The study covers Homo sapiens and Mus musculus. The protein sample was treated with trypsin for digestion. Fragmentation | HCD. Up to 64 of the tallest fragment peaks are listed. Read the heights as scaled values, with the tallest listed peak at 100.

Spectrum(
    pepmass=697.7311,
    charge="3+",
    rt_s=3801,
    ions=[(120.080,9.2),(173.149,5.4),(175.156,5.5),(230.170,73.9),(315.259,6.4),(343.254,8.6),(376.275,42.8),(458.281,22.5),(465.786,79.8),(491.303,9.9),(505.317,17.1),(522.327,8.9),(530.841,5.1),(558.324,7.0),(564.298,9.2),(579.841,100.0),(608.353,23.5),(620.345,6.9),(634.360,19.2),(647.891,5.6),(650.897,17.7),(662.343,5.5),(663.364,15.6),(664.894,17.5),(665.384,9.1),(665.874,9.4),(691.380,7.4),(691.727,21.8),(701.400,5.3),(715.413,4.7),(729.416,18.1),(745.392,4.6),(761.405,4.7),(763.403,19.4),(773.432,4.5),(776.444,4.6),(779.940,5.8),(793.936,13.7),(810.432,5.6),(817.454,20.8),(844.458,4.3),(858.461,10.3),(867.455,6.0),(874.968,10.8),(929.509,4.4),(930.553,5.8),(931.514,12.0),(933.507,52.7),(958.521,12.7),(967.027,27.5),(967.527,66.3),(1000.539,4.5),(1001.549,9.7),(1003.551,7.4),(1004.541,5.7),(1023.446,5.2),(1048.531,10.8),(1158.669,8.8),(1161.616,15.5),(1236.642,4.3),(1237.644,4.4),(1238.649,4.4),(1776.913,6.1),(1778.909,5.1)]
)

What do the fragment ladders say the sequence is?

The precursor ion at m/z 697.7311 carries charge 3+, so its neutral mass is 2090.171 Da.

y fragments, read from the C-terminus, starting with one water and one proton (19.018):
y1 376.275: +357.257 = K(+229.16)
y2 505.317: +129.042 = E
y3 634.360: +129.043 = E
y4 763.403: +129.043 = E
y6 933.507: +170.104 = maybe A + V, or G + L/I; order not shown
y7 1048.531: +115.024 = D
y8 1161.616: +113.085 = L/I
From the last y ion up to MH+: 929.56 = a gap of unknown composition

b series, read from the N-terminus, starting from a proton (1.007):
b1 343.254: +342.247 = L/I with the terminal +229.16
b2 458.281: +115.027 = D
b 1158.669: +700.388 = a gap of unknown composition

From b 458.281, y 1161.616 and the neutral mass: 472.29 = maybe D + K(+229.16); order not shown

Together the steps give (+229.16)-LD[gap 472.29]LD[gap 170.104]EEEK(+229.16), with each open stretch written as its mass. Mass does not tell L from I, so L stands for either.

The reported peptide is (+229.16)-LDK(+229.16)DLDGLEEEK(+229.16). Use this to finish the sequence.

K(+229.16)D accounts for the 472.29 gap (calc. 472.285).
GL accounts for the 170.104 gap (calc. 170.106).
Its calculated mass is 2090.172 Da, and the precursor gives 2090.171.

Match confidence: 99%
Identified fragments: 376.275 = y1, 505.317 = y2, 634.360 = y3, 763.403 = y4, 933.507 = y6, 1048.531 = y7, 1161.616 = y8, 817.454 = y10²⁺, 874.968 = y11²⁺, 343.254 = b1, 458.281 = b2, 465.786 = b4²⁺, 522.327 = b5²⁺, 1158.669 = b6, 579.841 = b6²⁺, 608.353 = b7²⁺, 664.894 = b8²⁺, 729.416 = b9²⁺, 793.936 = b10²⁺, 858.461 = b11²⁺, 745.392 = y4-H2O, 315.259 = a1, 691.727 = p-H2O³⁺, 701.400 = internal DK(+229.16)DL, 230.170 = intact tag